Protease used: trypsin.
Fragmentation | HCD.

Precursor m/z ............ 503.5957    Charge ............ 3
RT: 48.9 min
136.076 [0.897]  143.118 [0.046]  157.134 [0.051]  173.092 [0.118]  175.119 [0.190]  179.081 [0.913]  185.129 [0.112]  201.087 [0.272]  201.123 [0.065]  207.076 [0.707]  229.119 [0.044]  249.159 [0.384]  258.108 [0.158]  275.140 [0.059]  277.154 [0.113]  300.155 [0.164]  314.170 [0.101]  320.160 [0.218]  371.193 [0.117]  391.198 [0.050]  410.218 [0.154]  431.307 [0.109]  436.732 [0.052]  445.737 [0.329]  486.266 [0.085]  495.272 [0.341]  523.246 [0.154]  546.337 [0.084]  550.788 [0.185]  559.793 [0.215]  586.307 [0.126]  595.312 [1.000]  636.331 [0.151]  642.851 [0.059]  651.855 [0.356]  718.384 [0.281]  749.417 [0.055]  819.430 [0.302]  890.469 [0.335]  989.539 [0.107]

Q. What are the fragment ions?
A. [(175.119, "y_1"), (431.307, "y_3"), (546.337, "y_4"), (718.384, "y_6"), (819.430, "y_7"), (410.218, "y_7 2+"), (890.469, "y_8"), (445.737, "y_8 2+"), (989.539, "y_9"), (495.272, "y_9 2+"), (559.793, "y_10 2+"), (595.312, "y_11 2+"), (651.855, "y_12 2+"), (207.076, "b_1"), (320.160, "b_2"), (391.198, "b_3"), (436.732, "y_8-H2O 2+"), (486.266, "y_9-H2O 2+"), (550.788, "y_10-H2O 2+"), (586.307, "y_11-H2O 2+"), (642.851, "y_12-H2O 2+"), (179.081, "a_1"), (157.134, "int. LA-CO"), (173.092, "int. AT"), (185.129, "int. LA"), (201.087, "int. AE"), (201.123, "int. EV-CO"), (229.119, "int. EV"), (300.155, "int. AEV"), (314.170, "int. LAE"), (371.193, "int. AEVA"), (136.076, "Imm-Y")]

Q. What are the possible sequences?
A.
#1 (+43.01)-YLAEVATGDDKKR 0.99